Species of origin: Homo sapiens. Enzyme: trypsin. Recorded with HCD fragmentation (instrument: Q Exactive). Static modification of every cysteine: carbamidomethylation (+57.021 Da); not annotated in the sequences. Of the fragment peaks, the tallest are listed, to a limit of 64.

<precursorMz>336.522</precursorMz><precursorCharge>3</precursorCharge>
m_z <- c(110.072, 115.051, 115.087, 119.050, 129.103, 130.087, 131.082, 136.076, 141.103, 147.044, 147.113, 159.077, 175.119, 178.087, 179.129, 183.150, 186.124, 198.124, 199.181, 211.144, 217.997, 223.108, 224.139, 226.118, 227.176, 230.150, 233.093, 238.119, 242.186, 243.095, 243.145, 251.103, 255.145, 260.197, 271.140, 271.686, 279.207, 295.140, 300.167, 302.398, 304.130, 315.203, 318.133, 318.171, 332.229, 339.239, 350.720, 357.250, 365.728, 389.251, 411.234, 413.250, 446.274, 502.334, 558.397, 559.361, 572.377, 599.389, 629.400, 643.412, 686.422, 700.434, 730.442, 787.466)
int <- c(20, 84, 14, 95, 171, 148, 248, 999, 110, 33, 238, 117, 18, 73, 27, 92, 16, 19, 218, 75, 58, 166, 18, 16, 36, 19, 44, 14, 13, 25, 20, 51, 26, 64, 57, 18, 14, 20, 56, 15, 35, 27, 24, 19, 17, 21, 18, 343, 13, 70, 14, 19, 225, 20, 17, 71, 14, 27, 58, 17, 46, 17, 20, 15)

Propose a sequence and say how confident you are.
YSASK(gg)PLK - 0.99

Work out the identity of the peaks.
imm. Y (136.076); y_3 (357.250); SA-28 internal (131.082); y_1 (147.113); y_1-18 (129.103); a_2 (223.108); y_1-17 (130.087); SA internal (159.077); PL-28 internal (183.150); PL internal (211.144); y_2 (260.197); b_2 (251.103); y_5 (686.422); b_2-18 (233.093); b_3-18 (304.130); y_4 (599.389); y_3^2 (179.129); y_3-18 (339.239); y_2-18 (242.186)

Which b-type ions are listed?
b2.